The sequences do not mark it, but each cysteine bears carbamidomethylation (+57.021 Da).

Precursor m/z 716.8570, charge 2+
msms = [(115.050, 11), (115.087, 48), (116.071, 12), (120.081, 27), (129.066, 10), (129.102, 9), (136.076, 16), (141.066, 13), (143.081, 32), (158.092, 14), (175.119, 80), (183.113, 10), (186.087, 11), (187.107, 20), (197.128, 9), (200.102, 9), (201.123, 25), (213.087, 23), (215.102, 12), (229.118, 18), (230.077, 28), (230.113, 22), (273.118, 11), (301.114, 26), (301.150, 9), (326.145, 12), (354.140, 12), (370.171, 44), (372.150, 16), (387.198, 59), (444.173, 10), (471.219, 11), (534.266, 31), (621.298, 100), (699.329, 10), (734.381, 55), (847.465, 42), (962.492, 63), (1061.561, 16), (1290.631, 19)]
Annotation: 115.050 internal GG, 115.087 a2, 120.081 immonium F, 129.066 internal AG, 143.081 b2, 158.092 y1-NH3, 175.119 y1, 183.113 internal IS-H2O, 186.087 internal AGG, 187.107 internal DV-CO, 200.102 b3, 201.123 internal IS, 213.087 internal PD, 215.102 internal DV, 229.118 internal DL, 230.077 internal GGD, 273.118 y2-NH3, 301.114 internal AGGD, 354.140 b5-H2O, 370.171 y3-NH3, 372.150 b5, 387.198 y3, 471.219 b6, 534.266 y4, 621.298 y5, 699.329 b8, 734.381 y6, 847.465 y7, 962.492 y8, 1061.561 y9, 1290.631 y12
Assignment: AAGGDVDLISFPDR
Match confidence: very strong
Modified residues: none | Theoretical neutral mass: 1431.6994 Da | Bond coverage: 10 of 13 | Stretches of unproven order: G4-D5, P12-D13

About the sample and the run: This one is from Brugia malayi. Sample details: material: microfilariae; time: microfilariae; treatment: PNGase F deglycosylation in 18O water; extract: total tryptic peptides (no enrichment). The protease here was trypsin. MS/MS on Q Exactive, fragmentation by HCD.